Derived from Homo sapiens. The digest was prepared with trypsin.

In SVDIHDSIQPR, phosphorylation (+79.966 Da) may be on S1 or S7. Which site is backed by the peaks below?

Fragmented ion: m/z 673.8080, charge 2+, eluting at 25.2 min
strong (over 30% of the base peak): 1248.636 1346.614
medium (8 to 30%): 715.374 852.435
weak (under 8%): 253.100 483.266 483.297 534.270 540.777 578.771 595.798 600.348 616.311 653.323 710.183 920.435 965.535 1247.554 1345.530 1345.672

ion(s): y(9)²⁺ at 540.777, y(6) at 715.374 and y(7) at 852.435 | fits: S1 | does not fit: S7. Site assignment: S1 (S[+79.9663]VDIHDSIQPR).

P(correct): 99%
Matched peaks: 1346.614 is p; 852.435 is y(7); 715.374 is y(6); 540.777 is y(9)²⁺; 483.266 is y(8)²⁺; 600.348 is y(5); 534.270 is b(5)-H3PO4